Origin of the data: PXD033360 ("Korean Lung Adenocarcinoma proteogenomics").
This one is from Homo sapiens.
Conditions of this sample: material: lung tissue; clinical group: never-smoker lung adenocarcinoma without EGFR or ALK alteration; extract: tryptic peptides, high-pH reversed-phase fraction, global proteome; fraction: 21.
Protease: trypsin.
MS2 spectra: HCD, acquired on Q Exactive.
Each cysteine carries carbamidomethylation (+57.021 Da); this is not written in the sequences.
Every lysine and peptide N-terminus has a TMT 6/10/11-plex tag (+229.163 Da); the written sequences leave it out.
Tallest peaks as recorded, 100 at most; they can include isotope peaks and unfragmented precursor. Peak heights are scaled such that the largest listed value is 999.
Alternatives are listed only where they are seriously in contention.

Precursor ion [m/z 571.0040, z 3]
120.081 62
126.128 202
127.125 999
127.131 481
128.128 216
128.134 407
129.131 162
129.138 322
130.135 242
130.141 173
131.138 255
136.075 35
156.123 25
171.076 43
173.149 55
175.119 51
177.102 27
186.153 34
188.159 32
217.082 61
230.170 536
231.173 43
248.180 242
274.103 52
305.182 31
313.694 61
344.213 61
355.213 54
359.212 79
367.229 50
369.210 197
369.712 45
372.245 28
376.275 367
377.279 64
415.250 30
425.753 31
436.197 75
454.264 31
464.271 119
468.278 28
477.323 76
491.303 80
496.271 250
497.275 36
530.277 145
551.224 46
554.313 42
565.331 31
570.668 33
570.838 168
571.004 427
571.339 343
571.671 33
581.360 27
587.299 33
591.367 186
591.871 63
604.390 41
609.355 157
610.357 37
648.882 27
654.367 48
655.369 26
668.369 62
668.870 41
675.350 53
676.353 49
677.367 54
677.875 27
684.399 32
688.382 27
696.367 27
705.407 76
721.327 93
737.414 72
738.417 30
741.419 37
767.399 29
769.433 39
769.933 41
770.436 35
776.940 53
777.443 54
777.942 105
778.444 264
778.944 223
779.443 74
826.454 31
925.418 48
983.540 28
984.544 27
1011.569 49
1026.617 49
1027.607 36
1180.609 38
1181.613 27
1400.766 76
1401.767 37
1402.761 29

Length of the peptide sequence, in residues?
It contains 11 residues.

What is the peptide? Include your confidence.
  EHLQLGVNNTK 99%

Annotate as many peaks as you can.
- 376.275: y1
- 477.323: y2
- 591.367: y3
- 705.407: y4
- 359.212: b1
- 496.271: b2
- 609.355: b3
- 305.182: b3^2
- 737.414: b4
- 369.210: b4^2
- 425.753: b5^2
- 454.264: b6^2
- 668.369: b10^2
- 688.382: y4-NH3
- 468.278: a2
- 581.360: a3
- 565.331: precursor-NH3^3
- 571.004: precursor^3
- 230.170: whole tag
- 126.128: tag reporter
- 127.125: tag reporter
- 127.131: tag reporter
- 128.128: tag reporter
- 128.134: tag reporter
- 129.131: tag reporter
- 129.138: tag reporter
- 130.135: tag reporter
- 130.141: tag reporter
- 131.138: tag reporter
- 231.173: whole tag+i
- 369.712: b4^2+i
- 377.279: y1+i
- 497.275: b2+i
- 571.339: precursor^3+i
- 571.671: precursor^3+2i
- 610.357: b3+i
- 668.870: b10^2+i
- 738.417: b4+i